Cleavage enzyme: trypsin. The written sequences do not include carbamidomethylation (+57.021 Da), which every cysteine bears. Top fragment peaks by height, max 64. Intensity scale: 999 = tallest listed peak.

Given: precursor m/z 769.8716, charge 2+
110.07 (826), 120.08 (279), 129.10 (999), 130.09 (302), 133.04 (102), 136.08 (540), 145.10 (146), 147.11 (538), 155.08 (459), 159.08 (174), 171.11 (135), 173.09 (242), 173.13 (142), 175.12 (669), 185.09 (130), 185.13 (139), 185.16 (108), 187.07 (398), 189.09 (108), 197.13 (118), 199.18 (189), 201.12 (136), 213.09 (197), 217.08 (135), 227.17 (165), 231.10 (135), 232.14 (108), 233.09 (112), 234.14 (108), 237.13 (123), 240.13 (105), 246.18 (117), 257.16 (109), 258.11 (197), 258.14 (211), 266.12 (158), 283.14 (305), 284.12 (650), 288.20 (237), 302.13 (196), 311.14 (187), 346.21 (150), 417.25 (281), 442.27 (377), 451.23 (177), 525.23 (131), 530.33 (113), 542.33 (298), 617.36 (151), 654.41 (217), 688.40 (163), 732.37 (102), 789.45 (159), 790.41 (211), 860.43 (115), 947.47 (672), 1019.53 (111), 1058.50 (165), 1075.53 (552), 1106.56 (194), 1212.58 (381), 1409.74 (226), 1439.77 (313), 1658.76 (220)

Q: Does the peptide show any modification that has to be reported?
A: Yes, it carries deamidation on Q7.

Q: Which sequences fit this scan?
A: ATEMSTQ(+0.98)TASLAAQK
Confidence: secure, 98%

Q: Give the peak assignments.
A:
129.10,y1-H2O
130.09,y1-NH3
145.10,a2
147.11,y1
155.08,b2-H2O
173.09,b2
257.16,y2-H2O
258.14,y2-NH3
284.12,b3-H2O
302.13,b3
346.21,y3
417.25,y4
451.23,y9-NH3^2+
530.33,y5
617.36,y6
688.40,y7
789.45,y8
1019.53,y10
1106.56,y11

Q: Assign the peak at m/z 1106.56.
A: m/z 1106.56 is due to y11, that is, the last 11 residues (STQTASLAAQK), charge 1+.

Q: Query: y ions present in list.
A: y1, y3, y4, y5, y6, y7, y8, y10 and y11.

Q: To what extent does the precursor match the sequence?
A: Error -0.5 ppm vs. calculated m/z 769.8720.